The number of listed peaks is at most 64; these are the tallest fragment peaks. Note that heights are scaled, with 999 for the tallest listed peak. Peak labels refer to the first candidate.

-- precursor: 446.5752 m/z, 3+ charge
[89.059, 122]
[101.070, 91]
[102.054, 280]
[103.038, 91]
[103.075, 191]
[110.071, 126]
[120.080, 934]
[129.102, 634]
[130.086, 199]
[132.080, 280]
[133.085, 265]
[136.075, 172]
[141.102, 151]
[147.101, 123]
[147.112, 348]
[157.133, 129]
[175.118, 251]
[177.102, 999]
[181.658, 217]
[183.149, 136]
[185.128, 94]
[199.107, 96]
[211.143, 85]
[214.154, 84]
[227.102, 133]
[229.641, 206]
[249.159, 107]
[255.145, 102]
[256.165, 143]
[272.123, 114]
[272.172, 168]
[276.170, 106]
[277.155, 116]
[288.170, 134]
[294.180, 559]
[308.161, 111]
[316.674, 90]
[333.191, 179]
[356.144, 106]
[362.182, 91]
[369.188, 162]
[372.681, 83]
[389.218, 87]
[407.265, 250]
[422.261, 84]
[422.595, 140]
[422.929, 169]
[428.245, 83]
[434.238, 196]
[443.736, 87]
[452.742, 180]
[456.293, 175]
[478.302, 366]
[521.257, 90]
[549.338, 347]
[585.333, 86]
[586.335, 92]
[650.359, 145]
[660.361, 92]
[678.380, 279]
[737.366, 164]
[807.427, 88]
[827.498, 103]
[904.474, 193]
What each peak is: 147.112 y1; 294.180 y2; 407.265 y3; 478.302 y4; 549.338 y5; 678.380 y6; 807.427 y7; 904.474 y8; 452.742 y8^2+; 333.191 b2; 434.238 b3; 129.102 y1-H2O; 130.086 y1-NH3; 276.170 y2-H2O; 277.155 y2-NH3; 443.736 y8-H2O^2+; 177.102 a1; 157.133 int. AL-CO; 185.128 int. AL; 199.107 int. TP; 227.102 int. PE; 256.165 int. AAL; 272.123 int. EAA; 356.144 int. PEE; 102.054 imm(E); 120.080 imm(F)
Putative peptide: (cam)-FKTPEEAALFK (0.70)
Neutral mass: 1336.704 Da

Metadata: Source species: Mus musculus. The sample: material: keratinocytes; genotype: Cre-inducible TurboID-MAP3K1 transgenic. The proteins had been digested by trypsin. Peptides were fragmented with HCD and the spectra were recorded on Orbitrap Eclipse.